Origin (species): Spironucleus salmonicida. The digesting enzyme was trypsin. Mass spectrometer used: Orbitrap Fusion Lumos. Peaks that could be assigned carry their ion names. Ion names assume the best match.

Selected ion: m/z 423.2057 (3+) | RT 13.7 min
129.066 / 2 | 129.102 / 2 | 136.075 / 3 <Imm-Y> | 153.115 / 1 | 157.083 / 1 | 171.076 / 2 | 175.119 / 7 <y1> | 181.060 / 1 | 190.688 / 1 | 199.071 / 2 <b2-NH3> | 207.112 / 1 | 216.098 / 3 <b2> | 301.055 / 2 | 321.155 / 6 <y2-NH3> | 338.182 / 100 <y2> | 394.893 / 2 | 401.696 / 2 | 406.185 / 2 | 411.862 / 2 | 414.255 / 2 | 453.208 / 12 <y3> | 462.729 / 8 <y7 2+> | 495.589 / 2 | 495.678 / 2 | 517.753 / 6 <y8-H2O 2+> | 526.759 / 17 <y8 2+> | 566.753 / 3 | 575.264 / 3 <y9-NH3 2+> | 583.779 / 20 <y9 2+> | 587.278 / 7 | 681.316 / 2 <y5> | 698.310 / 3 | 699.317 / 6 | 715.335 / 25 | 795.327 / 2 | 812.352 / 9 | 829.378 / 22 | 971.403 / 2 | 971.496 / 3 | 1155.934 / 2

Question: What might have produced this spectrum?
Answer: TNQSREVDYR 0.99

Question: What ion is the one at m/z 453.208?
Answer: m/z 453.208, ion y3, the last 3 residues (DYR), charge 1+.

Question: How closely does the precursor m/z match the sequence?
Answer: By calculation the m/z is 423.2057, which means an error of 0.0 ppm.

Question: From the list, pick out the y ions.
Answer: y1, y2, y3, y5, y7, y8 and y9.

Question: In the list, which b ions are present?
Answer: b2.